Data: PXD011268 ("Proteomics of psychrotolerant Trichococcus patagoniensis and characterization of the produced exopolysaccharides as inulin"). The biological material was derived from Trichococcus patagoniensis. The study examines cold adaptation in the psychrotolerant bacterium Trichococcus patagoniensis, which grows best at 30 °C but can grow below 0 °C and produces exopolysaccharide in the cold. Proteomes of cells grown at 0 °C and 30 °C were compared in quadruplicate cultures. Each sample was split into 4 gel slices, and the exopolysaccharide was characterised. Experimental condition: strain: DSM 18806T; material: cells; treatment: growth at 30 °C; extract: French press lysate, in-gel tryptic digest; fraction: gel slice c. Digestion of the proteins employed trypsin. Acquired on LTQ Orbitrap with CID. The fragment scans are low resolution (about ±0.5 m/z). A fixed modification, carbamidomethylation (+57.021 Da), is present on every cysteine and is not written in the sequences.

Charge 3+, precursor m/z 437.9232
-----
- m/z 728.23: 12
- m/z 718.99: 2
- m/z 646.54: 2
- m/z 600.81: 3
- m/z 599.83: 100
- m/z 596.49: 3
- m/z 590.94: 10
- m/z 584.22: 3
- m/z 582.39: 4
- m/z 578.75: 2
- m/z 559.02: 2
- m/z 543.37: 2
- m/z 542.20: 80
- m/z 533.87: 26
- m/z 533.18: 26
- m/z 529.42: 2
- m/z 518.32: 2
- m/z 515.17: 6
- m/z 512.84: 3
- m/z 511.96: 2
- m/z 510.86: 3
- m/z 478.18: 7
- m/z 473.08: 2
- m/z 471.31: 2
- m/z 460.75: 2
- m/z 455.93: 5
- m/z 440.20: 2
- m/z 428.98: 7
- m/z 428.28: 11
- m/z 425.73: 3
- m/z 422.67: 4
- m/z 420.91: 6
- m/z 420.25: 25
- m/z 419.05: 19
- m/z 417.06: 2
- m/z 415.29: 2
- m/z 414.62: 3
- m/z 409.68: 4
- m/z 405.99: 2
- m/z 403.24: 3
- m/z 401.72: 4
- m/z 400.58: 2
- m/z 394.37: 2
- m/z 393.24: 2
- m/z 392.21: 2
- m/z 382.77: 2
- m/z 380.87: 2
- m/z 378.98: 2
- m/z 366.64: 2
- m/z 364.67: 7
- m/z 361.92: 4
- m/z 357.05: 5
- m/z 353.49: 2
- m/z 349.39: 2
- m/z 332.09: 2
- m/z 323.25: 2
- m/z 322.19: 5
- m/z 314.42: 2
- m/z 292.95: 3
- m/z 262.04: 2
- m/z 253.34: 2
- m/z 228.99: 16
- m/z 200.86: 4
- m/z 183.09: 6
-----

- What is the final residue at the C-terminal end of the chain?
  Lysine, K.

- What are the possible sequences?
  IDQVKPEELLK [0.99]

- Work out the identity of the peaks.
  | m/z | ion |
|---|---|
| 228.99 | b2 |
| 357.05 | b3 |
| 364.67 | y6^2 |
| 420.25 | y7-NH3^2 or y7-H2O^2 |
| 478.18 | y8^2 |
| 533.18 | y9-H2O^2 |
| 542.20 | y9^2 |
| 584.22 | b5 |
| 590.94 | y10-H2O^2 |
| 599.83 | y10^2 |
| 728.23 | y6 |

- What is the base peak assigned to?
  m/z 599.83 is assigned as y10^2, that is, the last 10 residues (DQVKPEELLK), charge 2+.

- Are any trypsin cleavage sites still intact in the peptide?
  No.